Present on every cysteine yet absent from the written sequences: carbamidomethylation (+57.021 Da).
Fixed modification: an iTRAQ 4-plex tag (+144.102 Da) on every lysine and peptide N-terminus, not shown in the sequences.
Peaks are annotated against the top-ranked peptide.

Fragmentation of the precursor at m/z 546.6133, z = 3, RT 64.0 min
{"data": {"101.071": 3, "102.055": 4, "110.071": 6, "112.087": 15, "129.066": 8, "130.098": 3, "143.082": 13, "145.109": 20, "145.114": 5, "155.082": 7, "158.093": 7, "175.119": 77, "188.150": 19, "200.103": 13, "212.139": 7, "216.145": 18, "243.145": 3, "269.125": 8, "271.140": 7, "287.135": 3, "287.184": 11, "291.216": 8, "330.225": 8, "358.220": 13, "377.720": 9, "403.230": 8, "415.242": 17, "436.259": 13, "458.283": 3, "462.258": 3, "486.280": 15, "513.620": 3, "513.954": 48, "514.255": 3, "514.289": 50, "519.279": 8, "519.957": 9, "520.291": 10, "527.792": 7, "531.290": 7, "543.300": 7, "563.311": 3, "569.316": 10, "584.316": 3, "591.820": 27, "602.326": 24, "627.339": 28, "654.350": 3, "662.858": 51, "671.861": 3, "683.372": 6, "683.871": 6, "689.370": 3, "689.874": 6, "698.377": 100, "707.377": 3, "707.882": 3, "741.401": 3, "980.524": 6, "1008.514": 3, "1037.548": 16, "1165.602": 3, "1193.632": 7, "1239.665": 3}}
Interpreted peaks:
175.119 → y1
403.230 → y3
531.290 → y4
602.326 → y5
436.259 → y7 2+
216.145 → b1
287.184 → b2
358.220 → b3
415.242 → b4
486.280 → b5
543.300 → b6
158.093 → y1-NH3
287.135 → y2-NH3
584.316 → y5-H2O
741.401 → y6-NH3
527.792 → y10-H3PO4 2+
563.311 → y11-H3PO4 2+
591.820 → y12-H3PO4 2+
627.339 → y13-H3PO4 2+
662.858 → y14-H3PO4 2+
569.316 → b12-H3PO4 2+
683.372 → b14-H3PO4 2+
188.150 → a1
330.225 → a3
458.283 → a5
513.954 → p-H3PO4 3+
129.066 → internal-AG
143.082 → internal-AA
200.103 → internal-AQ
271.140 → internal-AAGA
101.071 → immonium Q
102.055 → immonium E
112.087 → immonium R-NH3
145.109 → whole tag
514.289 → p-H3PO4 3+ isotope
683.871 → b14-H3PO4 2+ isotope
Leading candidate: AAAGAGGS(ph)LRAQVER
Reliability: 0.99
Alternative assignments: none found
Modifications: phosphorylation on S8
Formula: C61[13C]3H113N23[15N]O24P
Intensity explained: 70%
Cleavages seen: 11 of 14
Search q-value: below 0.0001
Neutral mass: 1636.818 Da
Order not fixed by the main ion series: G7-S8, L9-R10, V13-E14

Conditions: Source species: Mus musculus. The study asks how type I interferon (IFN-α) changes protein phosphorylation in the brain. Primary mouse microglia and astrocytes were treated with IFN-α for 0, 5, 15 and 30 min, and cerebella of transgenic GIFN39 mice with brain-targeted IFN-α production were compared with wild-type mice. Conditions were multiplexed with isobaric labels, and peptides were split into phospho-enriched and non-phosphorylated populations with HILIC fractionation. Experimental condition: material: primary astrocytes; extract: singly phosphorylated peptides; fraction: 2. The digestion used trypsin. The instrument in this experiment was Q Exactive.